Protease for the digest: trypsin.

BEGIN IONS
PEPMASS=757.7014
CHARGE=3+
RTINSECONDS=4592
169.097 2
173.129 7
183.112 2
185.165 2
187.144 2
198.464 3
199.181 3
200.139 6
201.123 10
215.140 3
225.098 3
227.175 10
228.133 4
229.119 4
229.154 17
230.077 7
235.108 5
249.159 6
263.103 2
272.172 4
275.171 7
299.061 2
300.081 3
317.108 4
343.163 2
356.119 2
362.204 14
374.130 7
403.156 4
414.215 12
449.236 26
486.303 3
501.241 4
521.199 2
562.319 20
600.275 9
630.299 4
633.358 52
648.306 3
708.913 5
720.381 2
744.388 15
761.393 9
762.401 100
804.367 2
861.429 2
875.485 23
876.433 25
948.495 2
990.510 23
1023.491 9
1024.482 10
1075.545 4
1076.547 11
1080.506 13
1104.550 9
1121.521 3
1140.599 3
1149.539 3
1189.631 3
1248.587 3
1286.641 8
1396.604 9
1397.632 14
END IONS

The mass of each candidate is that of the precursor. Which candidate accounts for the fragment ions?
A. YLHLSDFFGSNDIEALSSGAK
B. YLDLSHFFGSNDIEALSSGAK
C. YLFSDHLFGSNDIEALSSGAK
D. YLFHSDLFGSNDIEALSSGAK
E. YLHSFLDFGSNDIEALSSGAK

Answer: E
b and y ions that find a matching peak: 15 for A, 14 for B, 14 for C, 15 for D and 18 for E.

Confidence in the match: almost certain, 99%
Marked peaks: 200.139 (y2-18), 201.123 (y2-17), 225.098 (internal-HS), 229.119 (internal-LD), 230.077 (internal-ND), 235.108 (internal-SF), 249.159 (a2), 263.103 (internal-DF), 275.171 (y3), 317.108 (internal-SND), 343.163 (internal-NDI), 362.204 (y4), 374.130 (internal-GSND), 414.215 (b3), 449.236 (y5), 501.241 (b4), 562.319 (y6), 630.299 (b5-18), 633.358 (y7), 648.306 (b5), 744.388 (y8-18), 761.393 (b6), 762.401 (y8), 875.485 (y9), 876.433 (b7), 990.510 (y10), 1023.491 (b8), 1080.506 (b9), 1104.550 (y11), 1149.539 (b10-18), 1248.587 (y13), 1396.604 (b12)